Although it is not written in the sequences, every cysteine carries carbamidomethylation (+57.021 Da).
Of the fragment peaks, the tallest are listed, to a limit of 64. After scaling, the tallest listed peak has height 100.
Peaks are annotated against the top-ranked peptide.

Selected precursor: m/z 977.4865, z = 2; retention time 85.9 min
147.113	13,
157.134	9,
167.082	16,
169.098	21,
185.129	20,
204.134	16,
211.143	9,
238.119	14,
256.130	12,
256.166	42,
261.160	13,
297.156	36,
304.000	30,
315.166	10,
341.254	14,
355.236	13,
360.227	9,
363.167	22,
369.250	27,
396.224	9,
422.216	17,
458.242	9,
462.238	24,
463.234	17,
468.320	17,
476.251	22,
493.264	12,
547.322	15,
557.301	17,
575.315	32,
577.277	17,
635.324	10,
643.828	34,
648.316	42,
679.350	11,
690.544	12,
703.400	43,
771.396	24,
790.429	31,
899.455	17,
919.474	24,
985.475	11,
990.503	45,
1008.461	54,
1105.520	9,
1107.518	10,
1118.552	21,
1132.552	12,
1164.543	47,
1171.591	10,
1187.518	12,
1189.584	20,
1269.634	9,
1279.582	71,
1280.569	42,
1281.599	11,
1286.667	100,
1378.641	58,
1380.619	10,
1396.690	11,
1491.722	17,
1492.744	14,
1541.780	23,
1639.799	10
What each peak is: 147.113 is y1+ | 204.134 is y2+ | 463.234 is y4+ | 577.277 is y5+ | 648.316 is y6+ | 1008.461 is y9+ | 1107.518 is y10+ | 1164.543 is y11+ | 1279.582 is y12+ | 1378.641 is y13+ | 1491.722 is y14+ | 315.166 is b3+ | 462.238 is b4+ | 575.315 is b5+ | 1105.520 is b10+ | 169.098 is b2-H2O+ | 297.156 is b3-H2O+ | 557.301 is b5-H2O+ | 771.396 is b7-H2O+ | 547.322 is a5+ | 360.227 is internal FLV | 363.167 is internal SQF | 476.251 is internal SQFL
Ranked matches:
1) VSQFLVDGVCTVANCVGK with an M+1 precursor - 0.90
PTMs: only the fixed ones
Formula: C83H137N23O27S2
Intensity explained: 42%
Residues the ladder does not order: V1-Q3, T11-V12, C15-V16
Another precursor seems to contribute: ALALVSADDFEGPTPSAPAQAESPLASTSK, charge 3, m/z 976.82; its peaks: 185.129 is b2+ | 256.166 is b3+ | 369.250 is b4+ | 468.320 is b5+ | 493.264 is y5+ | 703.400 is y7+ | 790.429 is y8+ | 919.474 is y9+ | 1132.552 is b11+ | 1286.667 is y13+ | 1541.780 is y16+

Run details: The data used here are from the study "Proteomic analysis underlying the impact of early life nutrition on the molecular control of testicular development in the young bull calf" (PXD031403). Organism of origin: Bos taurus. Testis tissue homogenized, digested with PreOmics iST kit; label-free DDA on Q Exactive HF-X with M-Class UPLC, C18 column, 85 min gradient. The sample: material: testes parenchyma. Protease for the digest: trypsin. Tandem mass spectra were obtained by HCD.